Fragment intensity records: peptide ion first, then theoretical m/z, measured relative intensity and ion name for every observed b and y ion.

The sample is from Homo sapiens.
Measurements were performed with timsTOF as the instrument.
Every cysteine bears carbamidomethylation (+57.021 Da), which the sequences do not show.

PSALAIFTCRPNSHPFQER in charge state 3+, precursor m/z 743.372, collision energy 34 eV
256.129 <49> <b3>
369.213 <47> <b4>
440.250 <31> <b5>
553.334 <53> <b6>
579.289 <20> <y4>
676.341 <47> <y5>
764.857 <38> <y12++>
776.888 <43> <b14++>
838.392 <56> <y13++>
894.934 <50> <y14++>
930.452 <100> <y15++>
986.994 <49> <y16++>
1022.513 <69> <y17++>
1066.029 <47> <y18++>
1111.528 <26> <y9>

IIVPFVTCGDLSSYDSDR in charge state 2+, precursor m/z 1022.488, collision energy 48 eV
227.175 <77> <b2>
326.244 <89> <b3>
377.178 <53> <y3>
423.297 <91> <b4>
492.205 <46> <y4>
570.365 <100> <b5>
669.433 <79> <b6>
742.300 <93> <y6>
770.481 <56> <b7>
829.332 <94> <y7>
942.416 <70> <y8>
1057.443 <41> <y9>
1114.465 <28> <y10>
1274.495 <33> <y11>
1375.543 <64> <y12>
1474.611 <28> <y13>

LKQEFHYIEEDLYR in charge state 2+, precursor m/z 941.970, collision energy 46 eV
338.182 <86> <y2>
370.245 <100> <b3>
451.266 <68> <y3>
566.293 <68> <y4>
646.356 <38> <b5>
695.336 <82> <y5>
783.415 <92> <b6>
824.378 <79> <y6>
937.463 <38> <y7>
1059.562 <45> <b8>
1100.526 <12> <y8>
1237.585 <30> <y9>
1384.653 <55> <y10>

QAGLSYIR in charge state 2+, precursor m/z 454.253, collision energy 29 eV
288.203 <12> <y2>
451.266 <59> <y3>
538.298 <89> <y4>
620.304 <9> <b6>
651.382 <13> <y5>
708.404 <100> <y6>
733.388 <6> <b7>
779.441 <45> <y7>

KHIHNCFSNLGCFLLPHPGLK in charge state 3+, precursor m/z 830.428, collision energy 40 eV
260.197 <68> <y2>
379.245 <25> <b3>
414.271 <67> <y4>
469.227 <67> <b7++>
511.313 <30> <y9++>
516.304 <36> <b4>
551.330 <51> <y5>
569.764 <85> <b9++>
591.329 <79> <y10++>
619.839 <63> <y11++>
626.306 <62> <b10++>
630.347 <83> <b5>
648.383 <100> <y6>
654.817 <100> <b11++>
676.381 <88> <y12++>
734.832 <66> <b12++>
761.467 <39> <y7>
790.378 <12> <b6>
808.366 <88> <b13++>
864.909 <65> <b14++>
874.551 <68> <y8>
921.451 <53> <b15++>
937.446 <28> <b7>
987.490 <40> <y17++>
1021.619 <59> <y9>
1024.478 <14> <b8>
1038.506 <50> <b17++>
1056.019 <42> <y18++>
1112.561 <37> <y19++>
1138.521 <51> <b9>
1181.650 <28> <y10>
1238.671 <26> <y11>
1251.605 <46> <b10>
1308.627 <13> <b11>
1552.830 <39> <y14>

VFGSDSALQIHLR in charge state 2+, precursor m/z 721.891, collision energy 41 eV
247.144 <25> <b2>
288.203 <40> <y2>
304.166 <50> <b3>
391.198 <69> <b4>
425.262 <100> <y3>
506.225 <46> <b5>
538.346 <43> <y4>
593.257 <30> <b6>
666.405 <50> <y5>
777.378 <19> <b8>
779.489 <49> <y6>
850.526 <40> <y7>
905.436 <25> <b9>
937.558 <58> <y8>
1052.585 <28> <y9>
1139.617 <11> <y10>
1196.638 <42> <y11>
1343.707 <27> <y12>

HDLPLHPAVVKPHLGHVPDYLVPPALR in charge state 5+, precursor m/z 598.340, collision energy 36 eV
253.093 <14> <b2>
288.203 <14> <y2>
357.190 <25> <b6++>
359.240 <23> <y3>
366.177 <35> <b3>
441.235 <24> <b8++>
456.293 <40> <y4>
463.230 <14> <b4>
490.769 <31> <b9++>
540.303 <25> <b10++>
553.346 <100> <y5>
576.314 <32> <b5>
652.414 <64> <y6>
713.373 <26> <b6>
721.407 <24> <b13++>
765.498 <14> <y7>
806.460 <11> <b15++>
810.426 <17> <b7>
874.989 <15> <b16++>
924.523 <29> <b17++>
928.561 <15> <y8>
1030.563 <19> <b19++>
1304.747 <8> <b12>